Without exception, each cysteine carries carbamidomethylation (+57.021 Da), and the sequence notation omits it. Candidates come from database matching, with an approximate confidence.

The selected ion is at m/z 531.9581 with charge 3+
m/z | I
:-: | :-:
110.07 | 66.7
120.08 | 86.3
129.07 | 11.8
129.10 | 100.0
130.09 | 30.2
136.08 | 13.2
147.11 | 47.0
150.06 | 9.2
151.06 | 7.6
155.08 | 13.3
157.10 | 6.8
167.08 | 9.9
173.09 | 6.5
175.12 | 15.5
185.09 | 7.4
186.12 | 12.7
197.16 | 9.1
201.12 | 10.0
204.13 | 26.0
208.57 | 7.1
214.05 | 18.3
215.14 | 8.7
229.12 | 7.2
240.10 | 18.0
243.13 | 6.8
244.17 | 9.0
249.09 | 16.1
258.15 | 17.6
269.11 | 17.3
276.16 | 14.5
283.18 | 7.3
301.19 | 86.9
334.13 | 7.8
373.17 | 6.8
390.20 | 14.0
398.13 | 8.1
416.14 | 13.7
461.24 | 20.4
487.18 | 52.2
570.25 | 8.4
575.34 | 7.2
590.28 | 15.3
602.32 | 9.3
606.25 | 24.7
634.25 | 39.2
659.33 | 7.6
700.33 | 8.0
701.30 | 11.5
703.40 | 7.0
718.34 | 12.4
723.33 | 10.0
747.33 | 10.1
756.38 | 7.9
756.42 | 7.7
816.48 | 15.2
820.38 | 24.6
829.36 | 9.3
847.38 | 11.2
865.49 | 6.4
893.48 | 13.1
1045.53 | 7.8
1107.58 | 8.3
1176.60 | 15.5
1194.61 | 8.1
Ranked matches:
#1 KLDLTNAHVDSVPGK | 99%
Mods: none
Formula: C69H116N20O23
Error: +0.2 ppm
Cleavages seen: 8 of 14
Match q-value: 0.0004
Neutral mass: 1592.852 Da
Identified fragments: y_1 +K = 147.11; y_2 +G = 204.13; y_3 +P = 301.19; y_6 +DSV = 602.32; b_7 = 756.42; b_8 +H = 893.48; b_10 +VD = 1107.58; b_11 +S = 1194.61; y_1-H2O = 129.10; y_1-NH3 = 130.09; y_2-H2O = 186.12; y_3-H2O = 283.18; b_11-H2O = 1176.60; a_8 = 865.49; imm(H) = 110.07

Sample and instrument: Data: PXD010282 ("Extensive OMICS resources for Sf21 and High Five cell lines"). Species in the dataset: Spodoptera frugiperda and Trichoplusia ni. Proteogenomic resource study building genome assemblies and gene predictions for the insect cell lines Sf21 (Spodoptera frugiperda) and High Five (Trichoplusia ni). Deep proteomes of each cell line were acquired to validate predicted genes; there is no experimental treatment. Sample conditions: strain: Sf21; material: cells; extract: tryptic peptides, high pH reversed-phase prefractionated; method: MaxQuant Andromeda peak list, HCD FTMS. Proteolysis: trypsin. The software merged each recognised isotope cluster into one peak at charge 1.